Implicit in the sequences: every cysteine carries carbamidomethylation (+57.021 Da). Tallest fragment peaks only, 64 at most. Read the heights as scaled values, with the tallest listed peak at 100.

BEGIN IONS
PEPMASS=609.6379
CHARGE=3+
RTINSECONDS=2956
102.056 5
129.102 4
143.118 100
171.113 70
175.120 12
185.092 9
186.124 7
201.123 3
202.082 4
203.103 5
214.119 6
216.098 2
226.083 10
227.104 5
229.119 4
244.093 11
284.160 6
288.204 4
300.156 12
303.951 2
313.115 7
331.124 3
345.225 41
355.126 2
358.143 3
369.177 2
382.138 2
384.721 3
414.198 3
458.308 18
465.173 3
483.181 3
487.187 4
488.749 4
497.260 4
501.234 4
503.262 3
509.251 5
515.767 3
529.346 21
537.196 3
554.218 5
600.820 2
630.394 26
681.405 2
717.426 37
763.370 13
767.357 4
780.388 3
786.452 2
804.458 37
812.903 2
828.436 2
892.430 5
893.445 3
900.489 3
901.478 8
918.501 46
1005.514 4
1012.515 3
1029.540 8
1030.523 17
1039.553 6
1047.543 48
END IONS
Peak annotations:
| m/z | ion |
|---|---|
| 1039.553 | y(9) |
| 763.370 | y(13)++ |
| 509.251 | y(13)+++ |
| 812.903 | y(14)++ |
| 203.103 | b(2) |
| 129.102 | y(1)-H2O |
| 185.092 | b(2)-H2O |
| 284.160 | b(3)-H2O |
| 102.056 | imm. E |
Possible identities:
#1 TTVPEMEPLQDSHSKK (prob. 60%)
#2 none of these (prob. 40%)

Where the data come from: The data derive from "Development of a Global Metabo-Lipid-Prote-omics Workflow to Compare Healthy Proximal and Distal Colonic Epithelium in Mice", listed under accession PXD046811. Taxonomy: Mus musculus. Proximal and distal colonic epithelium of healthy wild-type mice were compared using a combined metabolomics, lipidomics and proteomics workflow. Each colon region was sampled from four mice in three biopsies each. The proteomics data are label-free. MTBE/MeOH/NH4Cl extraction; protein pellet lysed in urea, reduced, alkylated, trypsin digested, C18 desalted; nanoLC Q Exactive HF-X, DDA, positive mode. The sample: genotype: wild type; health: healthy. Digest: trypsin. Instrument: Q Exactive HF-X, HCD.